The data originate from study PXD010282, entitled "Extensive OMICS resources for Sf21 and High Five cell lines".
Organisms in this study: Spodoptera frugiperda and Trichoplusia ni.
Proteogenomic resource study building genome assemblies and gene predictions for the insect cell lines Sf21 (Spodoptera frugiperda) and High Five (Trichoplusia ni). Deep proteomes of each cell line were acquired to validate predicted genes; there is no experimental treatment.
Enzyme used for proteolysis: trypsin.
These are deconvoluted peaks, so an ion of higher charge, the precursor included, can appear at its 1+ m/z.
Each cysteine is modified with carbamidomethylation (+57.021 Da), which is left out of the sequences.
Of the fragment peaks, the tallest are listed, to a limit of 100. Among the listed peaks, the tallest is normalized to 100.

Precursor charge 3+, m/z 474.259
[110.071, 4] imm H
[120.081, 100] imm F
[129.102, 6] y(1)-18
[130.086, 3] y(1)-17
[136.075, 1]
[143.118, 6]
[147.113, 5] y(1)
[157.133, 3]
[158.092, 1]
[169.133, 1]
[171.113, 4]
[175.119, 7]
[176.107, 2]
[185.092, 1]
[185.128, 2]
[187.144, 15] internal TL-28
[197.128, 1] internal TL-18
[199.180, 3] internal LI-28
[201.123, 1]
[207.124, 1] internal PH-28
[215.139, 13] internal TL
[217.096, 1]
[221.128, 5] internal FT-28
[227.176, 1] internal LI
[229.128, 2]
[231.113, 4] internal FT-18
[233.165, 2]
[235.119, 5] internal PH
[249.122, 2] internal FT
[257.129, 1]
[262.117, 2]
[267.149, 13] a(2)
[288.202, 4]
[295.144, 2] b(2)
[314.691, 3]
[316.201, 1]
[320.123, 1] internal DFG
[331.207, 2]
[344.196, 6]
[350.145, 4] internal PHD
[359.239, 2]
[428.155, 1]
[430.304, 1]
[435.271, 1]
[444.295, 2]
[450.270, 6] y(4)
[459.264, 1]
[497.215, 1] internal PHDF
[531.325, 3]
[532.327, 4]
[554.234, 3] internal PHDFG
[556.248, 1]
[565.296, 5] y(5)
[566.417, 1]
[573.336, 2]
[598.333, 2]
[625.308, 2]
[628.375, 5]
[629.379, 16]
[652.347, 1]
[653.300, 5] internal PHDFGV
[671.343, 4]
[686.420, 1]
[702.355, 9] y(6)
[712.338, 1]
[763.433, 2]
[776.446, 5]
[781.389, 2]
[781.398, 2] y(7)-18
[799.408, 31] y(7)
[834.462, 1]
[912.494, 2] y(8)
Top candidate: FFTLIPHDFGVK - high
Mods: none | Monoisotopic mass: 1419.7551 Da | Intensity explained: 68% | Bond coverage: 7 of 11 | Order taken from the database: T3-L4, F9-V11